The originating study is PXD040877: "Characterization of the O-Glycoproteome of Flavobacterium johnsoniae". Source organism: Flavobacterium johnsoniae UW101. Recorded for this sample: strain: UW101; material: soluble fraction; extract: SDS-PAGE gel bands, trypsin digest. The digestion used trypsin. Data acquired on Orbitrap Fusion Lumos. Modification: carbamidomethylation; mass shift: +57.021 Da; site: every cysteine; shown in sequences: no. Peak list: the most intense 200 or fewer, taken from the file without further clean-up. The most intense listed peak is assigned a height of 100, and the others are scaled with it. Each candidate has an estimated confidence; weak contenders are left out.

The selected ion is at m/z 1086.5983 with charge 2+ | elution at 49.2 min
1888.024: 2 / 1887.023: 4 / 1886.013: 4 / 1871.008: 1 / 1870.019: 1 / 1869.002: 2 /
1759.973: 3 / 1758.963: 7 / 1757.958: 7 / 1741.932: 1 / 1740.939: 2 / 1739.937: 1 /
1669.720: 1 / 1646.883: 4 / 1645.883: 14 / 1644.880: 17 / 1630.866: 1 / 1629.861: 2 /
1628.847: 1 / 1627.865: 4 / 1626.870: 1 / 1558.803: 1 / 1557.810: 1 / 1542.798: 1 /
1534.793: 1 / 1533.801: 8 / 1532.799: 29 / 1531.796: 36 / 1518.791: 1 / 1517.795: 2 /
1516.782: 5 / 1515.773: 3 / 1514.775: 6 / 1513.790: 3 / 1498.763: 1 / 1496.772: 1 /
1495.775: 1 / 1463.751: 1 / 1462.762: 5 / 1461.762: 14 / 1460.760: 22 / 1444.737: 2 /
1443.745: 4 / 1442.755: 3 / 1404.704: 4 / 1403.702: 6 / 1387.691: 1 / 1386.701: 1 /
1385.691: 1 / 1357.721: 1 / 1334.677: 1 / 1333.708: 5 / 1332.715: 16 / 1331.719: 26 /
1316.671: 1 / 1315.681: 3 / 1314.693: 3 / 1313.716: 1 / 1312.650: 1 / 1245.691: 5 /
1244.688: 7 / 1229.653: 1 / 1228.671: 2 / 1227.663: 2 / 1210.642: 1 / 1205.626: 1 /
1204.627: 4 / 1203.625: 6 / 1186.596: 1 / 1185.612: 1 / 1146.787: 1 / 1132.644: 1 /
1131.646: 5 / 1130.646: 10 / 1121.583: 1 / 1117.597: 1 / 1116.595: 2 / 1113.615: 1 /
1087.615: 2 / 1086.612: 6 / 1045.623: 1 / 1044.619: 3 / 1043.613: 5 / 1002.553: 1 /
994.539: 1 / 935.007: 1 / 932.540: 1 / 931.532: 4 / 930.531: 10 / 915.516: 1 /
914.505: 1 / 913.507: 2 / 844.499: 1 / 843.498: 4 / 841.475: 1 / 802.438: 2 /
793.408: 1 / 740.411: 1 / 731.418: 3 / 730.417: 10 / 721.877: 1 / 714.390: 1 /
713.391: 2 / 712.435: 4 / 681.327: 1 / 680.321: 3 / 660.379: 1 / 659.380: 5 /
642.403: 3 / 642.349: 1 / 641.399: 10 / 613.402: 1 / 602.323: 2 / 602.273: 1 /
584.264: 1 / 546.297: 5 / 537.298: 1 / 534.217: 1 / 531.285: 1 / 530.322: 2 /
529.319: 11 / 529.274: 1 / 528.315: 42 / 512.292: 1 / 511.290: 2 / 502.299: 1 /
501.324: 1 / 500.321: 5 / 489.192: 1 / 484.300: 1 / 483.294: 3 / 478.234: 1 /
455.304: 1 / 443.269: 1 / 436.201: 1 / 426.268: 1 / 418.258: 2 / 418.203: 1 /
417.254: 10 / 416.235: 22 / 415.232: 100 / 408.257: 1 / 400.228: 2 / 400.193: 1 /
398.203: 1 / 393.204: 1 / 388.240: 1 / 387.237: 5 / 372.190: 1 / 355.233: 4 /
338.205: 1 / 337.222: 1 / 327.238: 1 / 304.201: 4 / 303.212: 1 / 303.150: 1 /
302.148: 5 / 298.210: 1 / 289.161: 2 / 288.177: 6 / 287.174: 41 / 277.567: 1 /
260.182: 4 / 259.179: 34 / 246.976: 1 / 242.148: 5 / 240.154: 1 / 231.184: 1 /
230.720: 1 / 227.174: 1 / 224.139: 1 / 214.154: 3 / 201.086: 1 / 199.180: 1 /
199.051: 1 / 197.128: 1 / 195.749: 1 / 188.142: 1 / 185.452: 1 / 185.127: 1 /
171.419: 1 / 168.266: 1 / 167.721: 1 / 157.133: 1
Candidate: [Delta:H(2)C(2)]-IFQLLAESNSLSIALENRK
Confidence in the match: probable, 90%
Runners-up: none close
Modified residues: an acetaldehyde adduct on the N-terminus
Monoisotopic mass: 2171.1950 Da
Backbone bonds with an ion: 16 of 18
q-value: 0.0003
Protein: Transcription termination factor-like protein (Fjoh_2202, A5FHT9)
Residues: 76-94
Protein's organism: Flavobacterium johnsoniae
Peak assignments: 157.133 internal LA-CO | 185.127 internal LA | 199.180 internal LL-CO | 201.086 internal AE | 214.154 internal QL-CO | 227.174 internal LL | 242.148 internal QL | 259.179 a2 | 260.182 a2 13C | 287.174 b2 | 288.177 b2 13C | 298.210 internal LLA | 303.212 y2 | 355.233 internal QLL | 387.237 a3 | 388.240 a3 13C | 398.203 b3-NH3 | 400.193 internal ENR | 400.228 y3-NH3 | 415.232 b3 | 416.235 b3 13C | 417.254 y3 | 418.258 y3 13C | 426.268 internal QLLA | 500.321 a4 | 501.324 a4 13C | 502.299 internal FQLL | 511.290 b4-NH3 | 512.292 b4-NH3 13C | 528.315 b4 | 529.274 y4-NH3 | 529.319 b4 13C | 530.322 b4 13C2 | 546.297 y4 | 613.402 a5 | 641.399 b5 | 642.349 y5-NH3 | 642.403 b5 13C | 659.380 y5 | 660.379 y5 13C | 712.435 b6 | 713.391 y6-NH3 | 714.390 y6-NH3 13C | 721.877 y13-H2O++ | 730.417 y6 | 731.418 y6 13C | 841.475 b7 | 843.498 y7 | 844.499 y7 13C | 913.507 y8-NH3 | 914.505 y8-NH3 13C | 930.531 y8 | 931.532 y8 13C | 932.540 y8 13C2 | 935.007 y17-NH3++ | 1043.613 y9 | 1044.619 y9 13C | 1045.623 y9 13C2 | 1113.615 y10-NH3 | 1130.646 y10 | 1131.646 y10 13C | 1132.644 y10 13C2 | 1227.663 y11-NH3 | 1228.671 y11-NH3 13C | 1244.688 y11 | 1245.691 y11 13C | 1313.716 y12-H2O | 1314.693 y12-NH3 | 1331.719 y12 | 1332.715 y12 13C | 1333.708 y12 13C2 | 1442.755 y13-H2O | 1443.745 y13-NH3 | 1444.737 y13-NH3 13C | 1460.760 y13 | 1461.762 y13 13C | 1462.762 y13 13C2 | 1513.790 y14-H2O | 1514.775 y14-NH3 | 1515.773 y14-NH3 13C | 1516.782 y14-NH3 13C2 | 1517.795 y14-NH3 13C3 | 1531.796 y14 | 1532.799 y14 13C | 1533.801 y14 13C2 | 1534.793 y14 13C3 | 1626.870 y15-H2O | 1627.865 y15-NH3 | 1644.880 y15 | 1645.883 y15 13C | 1646.883 y15 13C2 | 1740.939 y16-NH3 | 1741.932 y16-NH3 13C | 1757.958 y16 | 1758.963 y16 13C | 1759.973 y16 13C2 | 1869.002 y17-NH3 | 1870.019 y17-NH3 13C | 1871.008 y17-NH3 13C2 | 1886.013 y17 | 1887.023 y17 13C | 1888.024 y17 13C2